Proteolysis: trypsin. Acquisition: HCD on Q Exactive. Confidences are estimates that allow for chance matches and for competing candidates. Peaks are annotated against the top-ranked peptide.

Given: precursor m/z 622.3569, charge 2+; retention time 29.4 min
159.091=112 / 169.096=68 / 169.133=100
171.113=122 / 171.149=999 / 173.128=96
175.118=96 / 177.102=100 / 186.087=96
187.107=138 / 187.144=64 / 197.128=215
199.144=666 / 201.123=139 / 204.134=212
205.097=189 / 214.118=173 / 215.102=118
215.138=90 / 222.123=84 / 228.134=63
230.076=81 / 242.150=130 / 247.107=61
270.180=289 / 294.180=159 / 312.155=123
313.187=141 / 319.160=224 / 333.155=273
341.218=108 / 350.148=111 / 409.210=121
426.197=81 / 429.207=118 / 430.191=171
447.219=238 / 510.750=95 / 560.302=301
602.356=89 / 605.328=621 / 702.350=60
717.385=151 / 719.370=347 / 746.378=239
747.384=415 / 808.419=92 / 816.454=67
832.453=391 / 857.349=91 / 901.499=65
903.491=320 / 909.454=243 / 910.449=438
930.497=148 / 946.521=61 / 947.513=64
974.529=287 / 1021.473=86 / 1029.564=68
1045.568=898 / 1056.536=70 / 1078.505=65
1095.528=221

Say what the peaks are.
294.180 → y2
409.210 → y3
605.328 → y5
719.370 → y6
832.453 → y7
903.491 → y8
974.529 → y9
1045.568 → y10
199.144 → b2
270.180 → b3
341.218 → b4
702.350 → y6-NH3
171.149 → a2
169.133 → internal-PV-CO
171.113 → internal-VA
187.107 → internal-VD-CO
197.128 → internal-PV
214.118 → internal-AAA
215.102 → internal-VD
228.134 → internal-LN
242.150 → internal-VAA
312.155 → internal-PVD
313.187 → internal-VAAA
426.197 → internal-NPVD

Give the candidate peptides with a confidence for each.
VVAAALNPVDFK (prob. 99%)
Probably co-isolated: FGQYWIQDGK (2+), giving y2 204.134, b2 205.097, y3 319.160, b3 333.155, y4 447.219, y5 560.302, y6 746.378